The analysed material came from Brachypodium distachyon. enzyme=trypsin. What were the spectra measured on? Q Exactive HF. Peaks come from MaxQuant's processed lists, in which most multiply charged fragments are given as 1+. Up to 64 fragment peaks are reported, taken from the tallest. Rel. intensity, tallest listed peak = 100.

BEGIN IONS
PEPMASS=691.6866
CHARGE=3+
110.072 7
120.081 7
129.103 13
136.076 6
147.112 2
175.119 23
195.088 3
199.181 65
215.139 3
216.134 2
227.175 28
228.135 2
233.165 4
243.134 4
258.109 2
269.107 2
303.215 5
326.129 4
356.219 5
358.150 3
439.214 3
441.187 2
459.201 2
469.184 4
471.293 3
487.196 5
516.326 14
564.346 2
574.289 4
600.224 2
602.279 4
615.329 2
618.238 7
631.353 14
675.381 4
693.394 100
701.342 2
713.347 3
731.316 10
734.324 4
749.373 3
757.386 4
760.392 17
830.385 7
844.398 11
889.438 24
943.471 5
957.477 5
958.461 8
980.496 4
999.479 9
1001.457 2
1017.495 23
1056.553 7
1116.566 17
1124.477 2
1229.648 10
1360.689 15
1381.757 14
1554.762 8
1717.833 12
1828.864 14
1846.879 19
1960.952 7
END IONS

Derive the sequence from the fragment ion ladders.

Charge 3+ and m/z 691.6866 put the neutral mass of the precursor at 2072.038 Da.

y series, reading in from the C-terminus, initial value water plus a proton (19.018):
y1 175.119: +156.101 = R
y2 303.215: +128.096 = K
y4 516.326: +213.111 = a gap consistent with G + R, or N + V
y5 631.353: +115.027 = D
y6 760.392: +129.039 = perhaps E
y7 889.438: +129.046 = E
y8 1017.495: +128.057 = Q
y9 1116.566: +99.071 = V
y10 1229.648: +113.082 = L/I
y11 1360.689: +131.041 = M
y13 1554.762: +194.073 = a gap consistent with G + H
y14 1717.833: +163.071 = Y
y15 1846.879: +129.046 = E
Gap from the last y ion to MH+: 226.17 = perhaps L/I + L/I

Reading from the N-terminal end, the b series starts at a proton (1.007):
b2 227.175: +226.168 = perhaps L/I + L/I
b3 356.219: +129.044 = E
b(n) 844.398: +488.179 = a gap, left open
b(n) 957.477: +113.079 = L/I
b(n) 1056.553: +99.076 = V

From these steps alone: [226.168 Da]EY[194.073 Da]MLVQE[129.039 Da]D[213.111 Da]KR. I and L are not distinguished.

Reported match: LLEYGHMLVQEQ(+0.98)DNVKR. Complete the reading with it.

Gap 226.168 -> LL (226.168)
Gap 194.073 -> GH (194.080)
Gap 129.039 -> Q(+0.98) (129.043)
Gap 213.111 -> NV (213.111)
Total: 2072.036 Da calculated, 2072.038 Da from the precursor.

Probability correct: 99%
Assigned peaks: 175.119 [y1], 303.215 [y2], 516.326 [y4], 631.353 [y5], 760.392 [y6], 889.438 [y7], 1017.495 [y8], 1116.566 [y9], 1229.648 [y10], 615.329 [y10++], 1360.689 [y11], 749.373 [y12++], 1554.762 [y13], 1717.833 [y14], 1846.879 [y15], 227.175 [b2], 356.219 [b3], 844.398 [b7], 957.477 [b8], 1056.553 [b9], 999.479 [y8-H2O], 1828.864 [y15-H2O], 713.347 [b12-NH3++], 199.181 [a2], 195.088 [GH internal], 215.139 [LE-CO internal], 228.135 [VQ internal], 243.134 [LE internal], 258.109 [QE internal], 269.107 [HM internal], 326.129 [GHM internal], 358.150 [YGH internal], 439.214 [GHML internal], 487.196 [EYGH internal], 110.072 [imm. H], 136.076 [imm. Y]